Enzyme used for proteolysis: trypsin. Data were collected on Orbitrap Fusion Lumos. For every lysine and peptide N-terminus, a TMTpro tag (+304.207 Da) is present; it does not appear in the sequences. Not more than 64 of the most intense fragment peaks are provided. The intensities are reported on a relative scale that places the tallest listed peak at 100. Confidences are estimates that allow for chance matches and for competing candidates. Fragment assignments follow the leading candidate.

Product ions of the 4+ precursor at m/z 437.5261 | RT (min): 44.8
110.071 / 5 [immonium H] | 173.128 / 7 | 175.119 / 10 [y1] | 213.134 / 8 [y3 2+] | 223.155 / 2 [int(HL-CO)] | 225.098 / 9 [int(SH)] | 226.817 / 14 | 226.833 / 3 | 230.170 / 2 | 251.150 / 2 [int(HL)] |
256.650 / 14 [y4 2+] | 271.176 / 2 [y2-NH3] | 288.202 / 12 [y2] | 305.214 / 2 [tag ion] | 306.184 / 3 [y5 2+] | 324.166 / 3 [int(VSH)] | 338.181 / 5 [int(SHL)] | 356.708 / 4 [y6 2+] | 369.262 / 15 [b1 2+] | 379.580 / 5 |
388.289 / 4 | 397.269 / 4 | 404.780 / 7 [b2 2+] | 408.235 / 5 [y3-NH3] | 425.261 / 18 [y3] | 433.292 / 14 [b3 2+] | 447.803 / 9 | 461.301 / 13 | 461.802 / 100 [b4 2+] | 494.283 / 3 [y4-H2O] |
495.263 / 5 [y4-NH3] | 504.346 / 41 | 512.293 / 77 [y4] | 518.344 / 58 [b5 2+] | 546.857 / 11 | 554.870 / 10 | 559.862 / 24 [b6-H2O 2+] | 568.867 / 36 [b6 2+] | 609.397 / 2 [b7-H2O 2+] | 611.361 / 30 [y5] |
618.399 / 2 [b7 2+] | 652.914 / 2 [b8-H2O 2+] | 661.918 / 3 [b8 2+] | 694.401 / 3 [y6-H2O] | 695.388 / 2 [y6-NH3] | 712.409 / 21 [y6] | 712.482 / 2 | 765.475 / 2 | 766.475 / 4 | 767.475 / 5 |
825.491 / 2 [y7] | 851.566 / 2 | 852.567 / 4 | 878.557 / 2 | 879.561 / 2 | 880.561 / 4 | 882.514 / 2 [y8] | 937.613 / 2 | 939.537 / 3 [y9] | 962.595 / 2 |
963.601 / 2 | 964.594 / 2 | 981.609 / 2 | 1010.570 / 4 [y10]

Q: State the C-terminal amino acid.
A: Arginine [R].

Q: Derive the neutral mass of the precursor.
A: Neutral mass = 4 × (m/z − 1.00728) = 1746.075 Da.

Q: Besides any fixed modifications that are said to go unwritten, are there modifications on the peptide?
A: None to report.

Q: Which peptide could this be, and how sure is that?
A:
* KAGGLTVSHLR, confident, 99%

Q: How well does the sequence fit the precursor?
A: The deviation from the calculated m/z of 437.5263 is -0.5 ppm.